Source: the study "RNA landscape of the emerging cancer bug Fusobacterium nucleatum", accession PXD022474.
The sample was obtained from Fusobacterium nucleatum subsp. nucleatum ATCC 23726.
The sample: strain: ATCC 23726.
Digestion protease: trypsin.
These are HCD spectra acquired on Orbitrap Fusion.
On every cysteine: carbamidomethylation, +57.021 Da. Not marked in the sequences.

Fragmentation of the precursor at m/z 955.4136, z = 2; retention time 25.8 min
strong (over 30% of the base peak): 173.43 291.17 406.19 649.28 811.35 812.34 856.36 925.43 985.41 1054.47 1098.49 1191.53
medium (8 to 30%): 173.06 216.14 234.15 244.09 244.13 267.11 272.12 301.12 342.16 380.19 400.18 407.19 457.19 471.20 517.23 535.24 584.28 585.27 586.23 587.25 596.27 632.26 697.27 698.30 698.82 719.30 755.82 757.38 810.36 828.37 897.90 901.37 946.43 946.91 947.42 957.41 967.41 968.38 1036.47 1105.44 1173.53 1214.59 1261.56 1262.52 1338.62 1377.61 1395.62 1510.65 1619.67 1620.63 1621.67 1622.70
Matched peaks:
- 173.06: b2
- 216.14: y2-H2O
- 234.15: y2
- 244.09: internal-QD
- 267.11: internal-HE
- 272.12: b3
- 291.17: y3
- 301.12: internal-QDG
- 342.16: internal-GFH
- 380.19: internal-HEI
- 400.18: b4
- 406.19: y4
- 471.20: internal-GFHE
- 517.23: y5-H2O
- 535.24: y5
- 596.27: y10^2
- 632.26: y6-NH3
- 649.28: y6
- 719.30: b7
- 811.35: y14-NH3^2
- 812.34: y7
- 828.37: a8
- 856.36: b8
- 897.90: y16^2
- 925.43: y8
- 946.91: parent-NH3^2
- 957.41: a9
- 968.38: b9-NH3
- 985.41: b9
- 1036.47: y9-H2O
- 1054.47: y9
- 1098.49: b10
- 1173.53: y10-H2O
- 1191.53: y10
- 1261.56: b11
- 1377.61: y12-H2O
- 1395.62: y12
- 1510.65: y13
- 1619.67: b14
- 1621.67: y14-NH3
Candidate sequences:
- DGVQDGFHEIYNEDGSK	confident, 99%
Modifications: none
Precursor mass error: +0.0 ppm
Source protein: MORN repeat protein (HMPREF0397_0213, D5RAH8)
Precursor neutral mass: 1908.813 Da